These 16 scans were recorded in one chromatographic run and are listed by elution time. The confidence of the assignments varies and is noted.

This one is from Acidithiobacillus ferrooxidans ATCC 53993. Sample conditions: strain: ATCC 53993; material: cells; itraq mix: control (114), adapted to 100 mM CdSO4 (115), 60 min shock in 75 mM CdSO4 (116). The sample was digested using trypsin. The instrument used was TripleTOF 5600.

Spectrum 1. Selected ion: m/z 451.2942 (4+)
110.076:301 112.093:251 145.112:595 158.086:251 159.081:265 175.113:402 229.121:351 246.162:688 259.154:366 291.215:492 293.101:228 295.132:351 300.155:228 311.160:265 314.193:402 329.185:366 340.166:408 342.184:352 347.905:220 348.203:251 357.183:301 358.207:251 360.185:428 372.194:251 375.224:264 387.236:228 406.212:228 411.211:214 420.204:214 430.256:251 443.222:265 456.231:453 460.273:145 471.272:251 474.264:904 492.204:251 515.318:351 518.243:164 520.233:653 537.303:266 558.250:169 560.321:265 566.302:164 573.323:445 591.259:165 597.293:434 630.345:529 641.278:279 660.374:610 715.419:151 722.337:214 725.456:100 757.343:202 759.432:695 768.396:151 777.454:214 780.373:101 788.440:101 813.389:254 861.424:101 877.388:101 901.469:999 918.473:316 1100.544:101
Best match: unidentified
Observed mass: 1801.148 Da

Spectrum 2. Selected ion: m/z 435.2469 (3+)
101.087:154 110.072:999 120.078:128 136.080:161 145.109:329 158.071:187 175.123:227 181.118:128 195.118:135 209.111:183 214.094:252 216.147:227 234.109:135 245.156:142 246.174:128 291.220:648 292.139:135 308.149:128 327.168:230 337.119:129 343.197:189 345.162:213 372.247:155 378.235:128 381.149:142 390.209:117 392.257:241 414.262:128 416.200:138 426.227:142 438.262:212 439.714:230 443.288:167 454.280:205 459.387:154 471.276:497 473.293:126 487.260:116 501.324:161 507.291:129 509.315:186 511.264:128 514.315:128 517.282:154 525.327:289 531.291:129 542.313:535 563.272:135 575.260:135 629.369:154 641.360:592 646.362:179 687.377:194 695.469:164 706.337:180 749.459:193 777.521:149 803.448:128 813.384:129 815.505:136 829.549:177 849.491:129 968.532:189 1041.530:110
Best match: no confident match
Observed mass: 1302.719 Da

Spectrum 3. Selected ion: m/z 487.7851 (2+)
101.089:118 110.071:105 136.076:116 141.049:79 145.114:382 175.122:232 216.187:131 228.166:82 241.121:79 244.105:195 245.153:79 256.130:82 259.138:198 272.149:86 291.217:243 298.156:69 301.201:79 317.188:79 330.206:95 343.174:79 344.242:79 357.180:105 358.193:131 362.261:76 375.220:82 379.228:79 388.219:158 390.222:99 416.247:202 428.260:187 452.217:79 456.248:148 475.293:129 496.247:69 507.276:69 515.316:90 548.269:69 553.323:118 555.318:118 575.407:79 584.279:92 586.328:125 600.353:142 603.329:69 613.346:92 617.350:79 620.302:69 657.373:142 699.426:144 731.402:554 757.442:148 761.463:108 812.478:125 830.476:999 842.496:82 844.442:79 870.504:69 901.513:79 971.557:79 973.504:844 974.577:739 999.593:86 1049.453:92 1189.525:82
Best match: [+144.1021]-VGADLVTR [leaning, 75%]
Observed mass: 973.556 Da
Interpreted peaks:
  731.402 y7
  175.122 y1
  259.138 y2-NH3
  699.426 b6
  600.353 b5
  657.373 y6-NH3
  216.187 a1
  586.328 y5-NH3
  344.242 a3
  301.201 b2

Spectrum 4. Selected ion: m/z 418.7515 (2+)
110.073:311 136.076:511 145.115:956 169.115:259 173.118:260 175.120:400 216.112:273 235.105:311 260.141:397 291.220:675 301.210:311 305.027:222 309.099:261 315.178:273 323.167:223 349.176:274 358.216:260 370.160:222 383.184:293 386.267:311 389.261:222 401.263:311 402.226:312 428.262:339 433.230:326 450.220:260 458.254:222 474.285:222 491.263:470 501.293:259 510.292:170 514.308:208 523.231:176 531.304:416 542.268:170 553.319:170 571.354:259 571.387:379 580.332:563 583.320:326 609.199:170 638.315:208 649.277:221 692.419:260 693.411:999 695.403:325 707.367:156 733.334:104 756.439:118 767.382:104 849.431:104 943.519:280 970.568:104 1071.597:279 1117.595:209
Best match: not identified
Observed mass: 835.488 Da

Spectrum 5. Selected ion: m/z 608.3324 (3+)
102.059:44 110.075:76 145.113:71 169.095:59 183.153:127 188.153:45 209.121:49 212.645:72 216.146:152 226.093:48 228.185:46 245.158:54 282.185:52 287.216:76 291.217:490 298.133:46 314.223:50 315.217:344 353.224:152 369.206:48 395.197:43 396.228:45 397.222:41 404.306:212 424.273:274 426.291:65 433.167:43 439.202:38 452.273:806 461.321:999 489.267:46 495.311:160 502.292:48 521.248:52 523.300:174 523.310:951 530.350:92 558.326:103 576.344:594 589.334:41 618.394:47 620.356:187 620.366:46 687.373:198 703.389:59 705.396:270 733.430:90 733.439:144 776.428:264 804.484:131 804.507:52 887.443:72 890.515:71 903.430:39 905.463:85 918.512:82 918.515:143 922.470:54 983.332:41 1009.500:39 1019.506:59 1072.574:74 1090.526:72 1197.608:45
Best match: none found
Observed mass: 1821.975 Da

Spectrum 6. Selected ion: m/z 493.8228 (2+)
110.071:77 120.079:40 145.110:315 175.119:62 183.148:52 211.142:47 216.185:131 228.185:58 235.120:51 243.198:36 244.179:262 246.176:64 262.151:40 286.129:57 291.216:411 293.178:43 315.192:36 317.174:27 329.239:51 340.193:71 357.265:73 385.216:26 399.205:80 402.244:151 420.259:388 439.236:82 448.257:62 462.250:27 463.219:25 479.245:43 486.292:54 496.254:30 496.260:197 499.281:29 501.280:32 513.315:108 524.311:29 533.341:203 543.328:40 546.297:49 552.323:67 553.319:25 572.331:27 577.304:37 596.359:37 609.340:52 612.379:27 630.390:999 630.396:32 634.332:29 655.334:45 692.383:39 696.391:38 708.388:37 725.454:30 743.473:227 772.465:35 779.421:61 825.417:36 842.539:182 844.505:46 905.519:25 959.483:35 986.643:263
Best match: none found
Observed mass: 985.631 Da

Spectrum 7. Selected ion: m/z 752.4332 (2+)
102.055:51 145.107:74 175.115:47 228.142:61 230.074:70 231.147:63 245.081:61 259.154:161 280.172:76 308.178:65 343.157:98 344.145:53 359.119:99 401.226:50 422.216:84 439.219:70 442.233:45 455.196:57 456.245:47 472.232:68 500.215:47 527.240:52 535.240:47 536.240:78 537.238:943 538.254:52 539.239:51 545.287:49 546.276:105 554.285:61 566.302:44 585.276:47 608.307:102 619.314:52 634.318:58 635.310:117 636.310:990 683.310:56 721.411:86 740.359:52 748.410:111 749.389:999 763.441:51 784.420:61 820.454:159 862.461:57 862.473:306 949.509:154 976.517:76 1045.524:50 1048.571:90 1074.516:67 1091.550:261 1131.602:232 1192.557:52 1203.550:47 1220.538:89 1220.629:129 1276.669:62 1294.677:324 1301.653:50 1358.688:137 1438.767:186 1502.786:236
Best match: none found
Observed mass: 1502.852 Da

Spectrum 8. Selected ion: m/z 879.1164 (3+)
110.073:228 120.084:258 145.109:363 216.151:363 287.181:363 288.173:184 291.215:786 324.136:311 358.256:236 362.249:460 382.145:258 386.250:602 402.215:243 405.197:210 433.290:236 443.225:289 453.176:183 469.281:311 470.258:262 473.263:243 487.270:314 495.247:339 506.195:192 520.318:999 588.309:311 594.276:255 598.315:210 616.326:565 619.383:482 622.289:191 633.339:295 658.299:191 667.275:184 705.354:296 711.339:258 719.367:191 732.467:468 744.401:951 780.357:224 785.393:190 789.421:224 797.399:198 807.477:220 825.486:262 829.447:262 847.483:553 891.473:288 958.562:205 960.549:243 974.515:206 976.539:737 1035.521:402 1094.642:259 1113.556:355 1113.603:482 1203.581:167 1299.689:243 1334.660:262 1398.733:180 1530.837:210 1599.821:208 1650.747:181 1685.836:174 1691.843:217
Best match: no reliable match
Observed mass: 2634.327 Da

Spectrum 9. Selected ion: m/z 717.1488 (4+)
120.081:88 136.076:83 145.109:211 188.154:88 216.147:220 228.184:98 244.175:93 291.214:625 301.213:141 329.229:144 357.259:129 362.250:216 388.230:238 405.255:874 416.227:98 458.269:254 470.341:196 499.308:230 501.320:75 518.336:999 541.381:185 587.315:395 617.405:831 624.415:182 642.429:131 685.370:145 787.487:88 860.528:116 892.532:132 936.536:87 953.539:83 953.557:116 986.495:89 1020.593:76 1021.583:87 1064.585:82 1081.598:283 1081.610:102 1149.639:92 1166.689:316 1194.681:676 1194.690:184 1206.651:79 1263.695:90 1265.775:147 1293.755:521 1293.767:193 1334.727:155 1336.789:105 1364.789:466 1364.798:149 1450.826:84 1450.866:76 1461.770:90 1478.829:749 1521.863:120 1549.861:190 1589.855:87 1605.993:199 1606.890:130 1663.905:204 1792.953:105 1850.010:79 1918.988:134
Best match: unknown
Observed mass: 2864.566 Da

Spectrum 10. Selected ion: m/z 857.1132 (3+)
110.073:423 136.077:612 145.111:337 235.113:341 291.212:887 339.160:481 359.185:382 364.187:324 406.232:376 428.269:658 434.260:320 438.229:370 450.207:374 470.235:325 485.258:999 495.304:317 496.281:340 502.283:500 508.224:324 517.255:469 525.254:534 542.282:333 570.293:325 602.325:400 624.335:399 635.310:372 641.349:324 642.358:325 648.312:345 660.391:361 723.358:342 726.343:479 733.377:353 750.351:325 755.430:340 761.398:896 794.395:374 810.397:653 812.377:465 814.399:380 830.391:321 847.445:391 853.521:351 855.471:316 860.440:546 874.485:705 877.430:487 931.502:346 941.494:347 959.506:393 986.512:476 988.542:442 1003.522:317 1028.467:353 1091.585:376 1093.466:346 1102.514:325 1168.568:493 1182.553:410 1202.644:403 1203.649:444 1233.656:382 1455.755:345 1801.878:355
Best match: [+144.1021]-APGDYILLGETLDDAAGEAFDK[+144.1021] [doubtful, 35%]
Observed mass: 2568.318 Da
Interpreted peaks:
  761.398 b6
  291.212 y1
  874.485 b7
  810.397 y6
  136.077 imm(Y)
  525.254 y9-H2O++
  1168.568 y21-H2O++
  1182.553 y10
  624.335 y4
  648.312 b5
  145.111 cleaved tag

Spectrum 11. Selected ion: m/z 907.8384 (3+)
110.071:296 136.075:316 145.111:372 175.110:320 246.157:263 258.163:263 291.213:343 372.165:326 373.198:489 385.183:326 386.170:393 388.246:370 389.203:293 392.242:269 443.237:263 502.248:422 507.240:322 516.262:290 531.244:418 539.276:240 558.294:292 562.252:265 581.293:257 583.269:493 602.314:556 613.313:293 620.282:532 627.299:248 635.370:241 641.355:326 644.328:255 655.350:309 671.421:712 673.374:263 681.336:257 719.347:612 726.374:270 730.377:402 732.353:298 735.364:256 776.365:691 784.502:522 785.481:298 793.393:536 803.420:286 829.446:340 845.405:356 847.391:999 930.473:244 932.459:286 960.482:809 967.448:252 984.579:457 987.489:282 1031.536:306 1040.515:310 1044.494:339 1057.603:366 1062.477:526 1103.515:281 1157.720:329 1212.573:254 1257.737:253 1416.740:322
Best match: unassigned
Observed mass: 2720.493 Da

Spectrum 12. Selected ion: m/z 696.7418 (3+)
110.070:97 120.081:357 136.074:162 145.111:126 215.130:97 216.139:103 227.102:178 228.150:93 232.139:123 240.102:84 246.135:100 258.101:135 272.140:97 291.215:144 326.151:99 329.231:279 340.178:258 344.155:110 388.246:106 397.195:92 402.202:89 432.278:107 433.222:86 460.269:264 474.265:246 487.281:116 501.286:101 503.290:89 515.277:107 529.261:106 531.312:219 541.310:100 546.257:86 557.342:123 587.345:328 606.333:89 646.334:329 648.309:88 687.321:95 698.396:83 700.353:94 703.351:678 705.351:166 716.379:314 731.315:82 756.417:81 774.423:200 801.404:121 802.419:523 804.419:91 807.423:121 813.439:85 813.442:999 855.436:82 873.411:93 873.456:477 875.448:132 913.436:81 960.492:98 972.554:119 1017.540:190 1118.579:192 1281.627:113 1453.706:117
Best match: none found
Observed mass: 2087.204 Da

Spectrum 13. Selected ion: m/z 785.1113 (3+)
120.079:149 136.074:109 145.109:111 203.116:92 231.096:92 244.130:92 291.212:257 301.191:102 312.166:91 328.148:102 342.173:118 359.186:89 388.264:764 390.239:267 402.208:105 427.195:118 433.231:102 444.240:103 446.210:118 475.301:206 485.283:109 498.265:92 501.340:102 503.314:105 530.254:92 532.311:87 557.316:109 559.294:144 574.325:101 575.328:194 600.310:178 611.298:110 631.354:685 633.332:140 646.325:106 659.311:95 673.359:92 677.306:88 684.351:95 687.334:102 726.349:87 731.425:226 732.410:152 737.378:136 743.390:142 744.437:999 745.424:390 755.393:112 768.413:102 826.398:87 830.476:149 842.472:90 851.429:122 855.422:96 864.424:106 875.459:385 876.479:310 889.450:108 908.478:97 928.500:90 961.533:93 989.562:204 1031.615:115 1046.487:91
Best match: unassigned
Observed mass: 2352.312 Da

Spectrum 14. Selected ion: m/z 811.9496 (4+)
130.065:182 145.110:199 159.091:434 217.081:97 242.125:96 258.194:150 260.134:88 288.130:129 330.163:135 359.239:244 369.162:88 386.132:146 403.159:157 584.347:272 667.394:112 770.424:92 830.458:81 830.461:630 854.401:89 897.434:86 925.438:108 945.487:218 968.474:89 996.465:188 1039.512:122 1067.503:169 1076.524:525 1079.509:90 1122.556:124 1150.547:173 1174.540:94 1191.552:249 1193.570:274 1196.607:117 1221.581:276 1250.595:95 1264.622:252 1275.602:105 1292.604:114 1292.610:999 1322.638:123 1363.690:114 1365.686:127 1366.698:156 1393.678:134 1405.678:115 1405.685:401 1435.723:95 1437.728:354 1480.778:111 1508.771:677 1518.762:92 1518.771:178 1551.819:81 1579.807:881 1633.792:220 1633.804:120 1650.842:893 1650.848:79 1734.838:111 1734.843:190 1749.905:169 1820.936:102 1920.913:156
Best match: not identified
Observed mass: 3243.769 Da

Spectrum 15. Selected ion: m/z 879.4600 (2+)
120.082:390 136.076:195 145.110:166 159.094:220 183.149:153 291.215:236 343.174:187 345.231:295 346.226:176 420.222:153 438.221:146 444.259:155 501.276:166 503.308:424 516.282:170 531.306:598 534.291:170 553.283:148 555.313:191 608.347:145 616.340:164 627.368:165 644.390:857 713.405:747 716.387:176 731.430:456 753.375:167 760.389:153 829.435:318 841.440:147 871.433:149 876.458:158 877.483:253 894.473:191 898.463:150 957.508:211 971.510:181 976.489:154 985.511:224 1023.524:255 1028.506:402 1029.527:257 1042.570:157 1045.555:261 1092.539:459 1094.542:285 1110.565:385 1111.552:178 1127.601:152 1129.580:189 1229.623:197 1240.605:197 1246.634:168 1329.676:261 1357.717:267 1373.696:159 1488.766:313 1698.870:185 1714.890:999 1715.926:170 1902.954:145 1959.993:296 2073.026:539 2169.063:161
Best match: no reliable match
Observed mass: 1756.905 Da

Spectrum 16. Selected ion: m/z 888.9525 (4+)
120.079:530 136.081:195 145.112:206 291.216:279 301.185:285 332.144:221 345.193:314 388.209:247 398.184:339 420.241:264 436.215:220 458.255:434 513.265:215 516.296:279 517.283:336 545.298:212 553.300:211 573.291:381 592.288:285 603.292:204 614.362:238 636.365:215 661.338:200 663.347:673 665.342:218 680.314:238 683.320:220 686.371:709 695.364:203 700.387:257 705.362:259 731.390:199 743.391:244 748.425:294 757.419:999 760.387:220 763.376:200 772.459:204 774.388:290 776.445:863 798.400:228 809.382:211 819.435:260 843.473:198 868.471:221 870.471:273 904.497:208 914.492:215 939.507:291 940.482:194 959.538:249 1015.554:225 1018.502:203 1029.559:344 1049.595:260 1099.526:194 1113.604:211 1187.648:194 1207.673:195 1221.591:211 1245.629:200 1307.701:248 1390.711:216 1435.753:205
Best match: no reliable match
Observed mass: 3551.781 Da